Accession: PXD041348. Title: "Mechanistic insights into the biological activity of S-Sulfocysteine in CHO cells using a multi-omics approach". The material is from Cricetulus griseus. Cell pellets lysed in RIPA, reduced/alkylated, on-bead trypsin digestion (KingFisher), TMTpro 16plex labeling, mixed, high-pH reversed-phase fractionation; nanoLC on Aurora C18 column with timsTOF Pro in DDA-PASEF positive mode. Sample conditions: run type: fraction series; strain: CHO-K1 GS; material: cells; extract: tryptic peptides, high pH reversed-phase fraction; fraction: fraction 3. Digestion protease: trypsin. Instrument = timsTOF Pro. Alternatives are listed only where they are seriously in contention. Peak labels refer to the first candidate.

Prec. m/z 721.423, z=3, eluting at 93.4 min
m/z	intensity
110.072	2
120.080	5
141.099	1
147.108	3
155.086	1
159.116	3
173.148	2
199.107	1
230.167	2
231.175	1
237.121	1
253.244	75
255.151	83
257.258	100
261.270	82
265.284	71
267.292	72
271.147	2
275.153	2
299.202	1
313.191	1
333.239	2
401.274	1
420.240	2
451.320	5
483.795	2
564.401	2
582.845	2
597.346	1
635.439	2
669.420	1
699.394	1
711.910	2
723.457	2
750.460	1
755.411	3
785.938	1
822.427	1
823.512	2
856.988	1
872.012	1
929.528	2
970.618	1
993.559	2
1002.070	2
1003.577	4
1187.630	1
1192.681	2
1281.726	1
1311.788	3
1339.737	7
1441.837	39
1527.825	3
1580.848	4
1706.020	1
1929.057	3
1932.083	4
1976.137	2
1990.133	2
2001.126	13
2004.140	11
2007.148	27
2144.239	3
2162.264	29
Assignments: 120.080 = imm. F, 420.240 = b1, 451.320 = y1, 483.795 = b4^2, 564.401 = y2, 635.439 = y3, 755.411 = b9-18^2, 823.512 = y5, 872.012 = y11^2, 1192.681 = b6, 1339.737 = b7, 1527.825 = b9, 1580.848 = b10-18, 2162.264 = p
Call: [+304.2071]-DK[+304.2071]GGPEFTSALK[+304.2071]
Posterior probability: 90%
Not ruled out: n/a
Modified residues: a TMTpro tag on the N-terminus, a TMTpro tag on K2 and a TMTpro tag on K12 | Matched intensity: 10% | Cleavages seen: 7 of 11 | From protein: Apoptosis antagonizing transcription factor (Aatf, A0A8C2LHT3) | Location: 273-284 | Precursor neutral mass: 2161.247 Da